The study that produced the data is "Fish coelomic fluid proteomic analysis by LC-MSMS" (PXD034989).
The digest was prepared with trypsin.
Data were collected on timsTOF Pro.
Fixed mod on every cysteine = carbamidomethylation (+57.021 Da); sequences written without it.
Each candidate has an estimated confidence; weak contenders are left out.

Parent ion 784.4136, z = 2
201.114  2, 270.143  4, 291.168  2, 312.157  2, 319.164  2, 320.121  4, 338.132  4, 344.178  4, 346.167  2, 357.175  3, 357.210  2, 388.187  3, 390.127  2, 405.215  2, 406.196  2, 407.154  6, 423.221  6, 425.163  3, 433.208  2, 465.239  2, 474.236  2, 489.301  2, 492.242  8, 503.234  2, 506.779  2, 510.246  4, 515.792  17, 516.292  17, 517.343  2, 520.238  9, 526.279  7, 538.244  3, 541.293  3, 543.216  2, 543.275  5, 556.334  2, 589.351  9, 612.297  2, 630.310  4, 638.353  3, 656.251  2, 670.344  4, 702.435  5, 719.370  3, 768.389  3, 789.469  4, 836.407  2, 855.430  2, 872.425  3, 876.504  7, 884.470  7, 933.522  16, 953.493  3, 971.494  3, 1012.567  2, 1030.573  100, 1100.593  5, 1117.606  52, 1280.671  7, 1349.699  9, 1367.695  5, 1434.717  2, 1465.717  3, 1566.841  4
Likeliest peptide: LSSYSPGSSITLEVK
ID confidence: confident, 99%
Competing matches: none
Mods: none
Formula: C69H114N16O25
Mass error: -0.9 ppm
Explained intensity: 71%
Bond coverage: 9 of 14
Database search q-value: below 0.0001
Protein: Complement C3-like (LOC113065133, A0A6P6M5W1)
Location: 573-587
Measured neutral mass: 1566.813 Da
Assignments:
589.351: y5
702.435: y6
789.469: y7
876.504: y8
933.522: y9
1030.573: y10
515.792: y10^2+
1117.606: y11
1280.671: y12
1367.695: y13
538.244: b5
357.210: y3-H2O
1012.567: y10-H2O
506.779: y10-H2O^2+
1100.593: y11-NH3
1349.699: y13-H2O
270.143: b3-H2O
433.208: b4-H2O
520.238: b5-H2O
320.121: internal SSY-H2O
338.132: internal SSY
344.178: internal TLE
425.163: internal SSYS
543.275: internal PGSSIT
516.292: y10^2+ isotope